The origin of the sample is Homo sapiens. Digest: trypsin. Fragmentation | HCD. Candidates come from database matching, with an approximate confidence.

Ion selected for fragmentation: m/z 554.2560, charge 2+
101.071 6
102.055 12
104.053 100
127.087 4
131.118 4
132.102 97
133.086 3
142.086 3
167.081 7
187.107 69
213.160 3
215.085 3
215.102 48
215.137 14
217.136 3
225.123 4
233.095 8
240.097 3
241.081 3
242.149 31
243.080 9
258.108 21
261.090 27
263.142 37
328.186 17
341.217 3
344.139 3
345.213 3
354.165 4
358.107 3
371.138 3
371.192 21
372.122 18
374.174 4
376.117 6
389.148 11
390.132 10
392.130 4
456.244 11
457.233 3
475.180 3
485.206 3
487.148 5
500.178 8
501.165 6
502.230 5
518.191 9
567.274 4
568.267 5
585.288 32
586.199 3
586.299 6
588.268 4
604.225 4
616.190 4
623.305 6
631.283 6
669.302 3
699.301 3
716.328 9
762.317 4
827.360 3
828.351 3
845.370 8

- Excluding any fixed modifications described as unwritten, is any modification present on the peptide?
  No, none to report.

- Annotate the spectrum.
  132.102 → y1
263.142 → y2
215.102 → b2
328.186 → b3
456.244 → b4
585.288 → b5
716.328 → b6
845.370 → b7
374.174 → y3-H2O
762.317 → y6-H2O
567.274 → b5-H2O
699.301 → b6-NH3
827.360 → b7-H2O
828.351 → b7-NH3
187.107 → a2
213.160 → VL internal
233.095 → EM-CO internal
240.097 → QE-H2O internal
242.149 → LQ internal
243.080 → EM-H2O internal
258.108 → QE internal
261.090 → EM internal
341.217 → VLQ internal
371.138 → QEM-H2O internal
371.192 → LQE internal
372.122 → EME-H2O internal
389.148 → QEM internal
390.132 → EME internal
392.130 → MEM internal
502.230 → LQEM internal
518.191 → QEME internal
101.071 → imm. Q
102.055 → imm. E
104.053 → imm. M

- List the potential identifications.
  DVLQEMEML [99%]